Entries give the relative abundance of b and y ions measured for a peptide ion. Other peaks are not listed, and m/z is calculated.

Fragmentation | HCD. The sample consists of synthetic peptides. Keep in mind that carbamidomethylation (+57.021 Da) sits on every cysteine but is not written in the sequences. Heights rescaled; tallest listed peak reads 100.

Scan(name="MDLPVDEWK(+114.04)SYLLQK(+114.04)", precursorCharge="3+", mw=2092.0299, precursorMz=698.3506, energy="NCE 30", mass_to_charge=[247.075,261.156,867.446,389.214,502.298,360.159,865.478,615.382,923.989,1107.616,778.446,800.349,981.502,1293.695,457.212,556.280,647.351,769.386,986.429,1537.765,671.307,818.920,1422.738,711.872,1228.567,1478.662], rel_int=[100,73,53,36,35,23,22,14,10,9,8,4,4,4,3,3,3,3,3,3,2,2,2,1,1,1], ann=["b2+","y1+","y12++","y2+","y3+","b3+","y6+","y4+","y13++","y7+","y5+","b7+","y14++","y8+","b4+","b5+","y8++","y10++","b8+","y10+","b6+","y11++","y9+","y9++","b9+","b11+"])

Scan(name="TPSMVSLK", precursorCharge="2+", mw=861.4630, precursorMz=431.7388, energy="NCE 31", mass_to_charge=[381.215,664.370,761.423,577.338,347.229,199.108,446.297,147.113,260.197,286.140,417.180,603.281], rel_int=[100,69,20,18,15,14,14,12,6,3,2,1], ann=["y7++","y6+","y7+","y5+","y3+","b2+","y4+","y1+","y2+","b3+","b4+","b6+"])

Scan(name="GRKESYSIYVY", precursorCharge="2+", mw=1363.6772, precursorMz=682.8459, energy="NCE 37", mass_to_charge=[921.479,808.395,182.081,1084.542,281.150,721.363,471.267,558.299,404.701,214.130,461.243,342.225,361.185,542.775,1183.611,279.653], rel_int=[100,99,72,68,46,45,24,21,17,14,13,10,10,8,5,2], ann=["b8+","b7+","y1+","b9+","y2+","b6+","b4+","b5+","b7++","b2+","b8++","b3+","b6++","b9++","b10+","b5++"])

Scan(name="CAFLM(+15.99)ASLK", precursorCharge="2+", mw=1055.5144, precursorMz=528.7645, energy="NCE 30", mass_to_charge=[825.454,232.075,678.385,379.143,565.301,896.491,418.266,147.113,413.231,347.229,260.197,339.696,492.228], rel_int=[100,62,48,35,32,21,13,11,9,8,5,3,3], ann=["y7+","b2+","y6+","b3+","y5+","y8+","y4+","y1+","y7++","y3+","y2+","y6++","b4+"])

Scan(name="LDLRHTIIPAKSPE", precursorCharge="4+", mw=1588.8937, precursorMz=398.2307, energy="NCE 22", mass_to_charge=[425.251,481.793,368.709,628.330,314.669,460.240,481.621,531.277,245.113,736.410,849.494,332.145,449.270,148.060,565.838,635.362,229.118,283.836,492.944,530.319,629.885,962.578,318.185,321.531], rel_int=[100,79,40,36,35,16,14,14,10,9,9,7,7,6,3,3,2,2,2,2,2,2,1,1], ann=["b7++","b8++","b6++","y6+","y6++","y4+","b13+++","y5+","y2+","b6+","b7+","y3+","b12+++","y1+","b10++","b5+","b2+","b7+++","y13+++","b9++","b11++","b8+","b5++","b8+++"])

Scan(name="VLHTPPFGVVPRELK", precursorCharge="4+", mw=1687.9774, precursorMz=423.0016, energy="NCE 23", mass_to_charge=[449.279,522.814,323.190,571.340,642.393,274.663,530.644,548.319,371.235,413.580,260.197,451.266,619.866,492.949,741.462,420.769,321.700,350.219,381.229,670.390,147.113,226.137,396.724,849.462,897.552,299.855], rel_int=[100,64,29,26,21,11,11,11,10,10,9,9,8,7,7,6,5,4,4,4,3,2,2,2,2,1], ann=["y8++","y9++","b6++","y10++","y5+","b5++","y14+++","b5+","y6++","y11+++","y2+","b4+","y11++","y13+++","y6+","y7++","y5++","b3+","y10+++","y12++","y1+","b4++","b7++","b8+","y8+","y8+++"])

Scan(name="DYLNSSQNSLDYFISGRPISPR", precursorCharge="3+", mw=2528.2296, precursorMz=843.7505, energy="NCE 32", mass_to_charge=[1069.535,646.859,1012.513,968.997,279.098,861.452,804.431,925.481,760.915,569.341,704.373,1126.077,392.182,565.327,435.251,175.119,272.172,491.793,1292.711,359.204,593.257,506.225,391.735,869.495,982.579], rel_int=[100,92,85,77,75,65,36,35,25,22,22,22,14,10,9,7,6,6,6,4,4,3,2,2,2], ann=["y19++","y11++","y18++","y17++","b2+","y15++","y14++","y16++","y13++","y5+","y12++","y20++","b3+","y10++","y8++","y1+","y2+","y9++","y11+","y3+","b5+","b4+","y7++","y8+","y9+"])

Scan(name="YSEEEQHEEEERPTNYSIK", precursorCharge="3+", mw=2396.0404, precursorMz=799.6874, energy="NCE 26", mass_to_charge=[816.387,944.937,1117.496,1009.458,1073.980,1069.433,880.416,554.293,147.113,251.103,747.857,683.336,1125.975,618.815,509.188,944.385,1025.917,822.436,1290.476,260.197,380.145,903.348,638.230,489.772,766.289,1161.433,347.229,1032.391,510.292], rel_int=[100,79,75,71,69,54,53,51,47,43,34,32,29,21,18,18,18,16,15,13,13,13,12,10,10,10,7,7,3], ann=["y13++","y15++","y18++","y16++","y17++","b17++","y14++","y9++","y1+","b2+","y12++","y11++","b18++","y10++","b4+","b15++","b16++","y7+","b10+","y2+","b3+","b7+","b5+","y8++","b6+","b9+","y3+","b8+","y4+"])

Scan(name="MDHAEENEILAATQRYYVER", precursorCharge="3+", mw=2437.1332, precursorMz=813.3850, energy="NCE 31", mass_to_charge=[1028.011,992.492,384.134,927.971,863.450,175.119,455.171,741.907,685.365,584.213,806.428,1096.540,729.357,628.823,956.341,1132.518,1154.054], rel_int=[100,73,36,30,23,21,12,11,9,7,7,7,5,4,4,4,4], ann=["y17++","y16++","b3+","y15++","y14++","y1+","b4+","y12++","y11++","b5+","y13++","y18++","y5+","y10++","b8+","b19++","y19++"])

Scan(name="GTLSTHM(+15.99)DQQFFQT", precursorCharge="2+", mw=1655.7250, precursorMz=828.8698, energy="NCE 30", mass_to_charge=[1262.547,1115.479,558.243,248.124,631.777,1409.615,987.420,859.361,395.193,705.311,744.334,597.299,800.359,120.066,159.076,460.240,542.261], rel_int=[100,92,70,66,63,51,50,27,22,18,17,16,11,8,7,7,7], ann=["b11+","b10+","b10++","y2+","b11++","b12+","b9+","b8+","y3+","b12++","b7+","b6+","y13++","y1+","b2+","b5+","y4+"])

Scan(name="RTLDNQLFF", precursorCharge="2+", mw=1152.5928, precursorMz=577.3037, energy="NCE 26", mass_to_charge=[841.453,728.369,313.155,988.521,364.688,166.086,421.230,486.267,494.764,600.310,300.659,371.240], rel_int=[100,53,40,23,22,18,18,5,5,3,2,2], ann=["b7+","b6+","y2+","b8+","b6++","y1+","b7++","b4+","b8++","b5+","b5++","b3+"])

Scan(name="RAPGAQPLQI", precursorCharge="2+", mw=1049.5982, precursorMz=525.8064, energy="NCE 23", mass_to_charge=[581.315,460.259,791.452,339.688,470.297,260.160,396.230,453.257,919.511,228.146,291.161,823.467,132.102,598.356], rel_int=[100,52,51,36,33,27,26,13,9,8,6,6,4,2], ann=["b6+","b9++","b8+","b7++","y4+","y2+","b8++","b5+","b9+","b2+","b6++","y8+","y1+","y5+"])

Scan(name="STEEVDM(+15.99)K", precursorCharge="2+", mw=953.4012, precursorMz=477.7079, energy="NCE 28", mass_to_charge=[189.087,766.329,637.286,294.148,409.175,508.244,147.113,434.192,447.172,867.376,318.130], rel_int=[100,94,50,43,41,34,24,15,7,6,5], ann=["b2+","y6+","y5+","y2+","y3+","y4+","y1+","y7++","b4+","y7+","b3+"])

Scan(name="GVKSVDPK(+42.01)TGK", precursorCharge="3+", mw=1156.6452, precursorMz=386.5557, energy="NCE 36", mass_to_charge=[305.182,572.340,475.287,204.134,286.674,147.113,372.224,586.320,157.097,471.293,285.192,873.468,687.367], rel_int=[100,76,63,60,54,38,28,25,15,14,12,3,2], ann=["y3+","y5+","y4+","y2+","y5++","y1+","b4+","b6+","b2+","b5+","b3+","y8+","y6+"])